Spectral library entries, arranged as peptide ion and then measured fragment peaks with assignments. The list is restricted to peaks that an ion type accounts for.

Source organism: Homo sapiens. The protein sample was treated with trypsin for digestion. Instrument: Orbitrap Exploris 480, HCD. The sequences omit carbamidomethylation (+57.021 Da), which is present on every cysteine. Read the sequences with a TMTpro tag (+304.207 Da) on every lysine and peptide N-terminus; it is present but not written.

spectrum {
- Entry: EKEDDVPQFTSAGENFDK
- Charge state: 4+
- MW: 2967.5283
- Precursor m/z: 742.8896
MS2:
120.081/425 (imm F), 159.076/46 (internal SA), 187.071/54 (internal GE), 198.124/47 (internal PQ-CO), 216.098/21 (internal SAG), 226.118/263 (internal PQ), 234.124/49 (internal NF-CO), 262.119/22 (internal NF),
301.114/29 (internal GEN), 305.214/67 (tag ion), 373.187/67 (internal PQF), 433.783/32 (b2^2), 434.258/19 (b1), 451.320/286 (y1), 474.234/19 (internal PQFT), 498.304/35 (b3^2),
555.818/92 (b4^2), 566.346/368 (y2), 604.326/18 (b5-H2O^2), 613.331/1000 (b5^2), 653.860/21 (b6-H2O^2), 662.865/933 (b6^2), 711.392/59 (b7^2), 713.415/149 (y3),
775.421/349 (b8^2), 810.430/33 (y4-NH3), 827.457/90 (y4), 848.955/44 (b9^2), 890.473/18 (b10-H2O^2), 899.480/17 (b10^2), 933.988/20 (b11-H2O^2), 956.501/25 (y5),
996.494/38 (y6-NH3), 1013.521/56 (y6), 1225.656/91 (b5), 1324.723/74 (b6)
}
Estimated confidence: 0.99

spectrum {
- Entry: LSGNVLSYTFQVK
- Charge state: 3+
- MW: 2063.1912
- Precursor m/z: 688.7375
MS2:
120.081/469 (imm F), 136.076/565 (imm Y), 183.113/77 (internal LS-H2O), 201.123/54 (internal LS), 221.128/133 (internal TF-CO), 223.108/114 (internal SY-CO), 237.123/30 (internal YT-CO), 247.108/56 (internal YT-H2O),
249.123/38 (internal TF), 251.103/53 (internal SY), 259.105/31 (internal SGN), 265.118/43 (internal YT), 276.134/87 (internal FQ), 305.214/122 (tag ion), 334.140/114 (internal SYT-H2O), 352.150/51 (internal SYT),
377.182/25 (internal TFQ), 390.303/39 (a1), 418.298/192 (b1), 451.320/763 (y1), 505.330/108 (b2), 550.388/445 (y2), 562.352/98 (b3), 648.400/68 (a4),
660.437/30 (y3-H2O), 661.420/127 (y3-NH3), 676.395/1000 (b4), 678.447/159 (y3), 747.468/151 (a5), 775.463/703 (b5), 825.515/135 (y4), 888.547/241 (b6),
926.562/47 (y5), 947.584/24 (a7), 957.569/246 (b7-H2O), 975.580/132 (b7), 1221.679/34 (b9-H2O)
}
Estimated confidence: 0.99

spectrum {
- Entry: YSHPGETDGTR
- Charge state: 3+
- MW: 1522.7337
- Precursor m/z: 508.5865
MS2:
110.071/1000 (imm H), 112.087/159 (imm R-NH3), 136.076/194 (imm Y), 158.093/208 (y1-NH3), 175.119/897 (y1), 305.215/456 (tag ion), 333.188/476 (y3), 468.278/274 (b1),
527.316/114 (a2), 537.299/117 (b2-H2O), 549.263/132 (y5), 555.310/465 (b2), 664.375/116 (a3), 692.368/105 (b3), 735.327/501 (y7), 832.380/406 (y8)
}
Estimated confidence: 0.99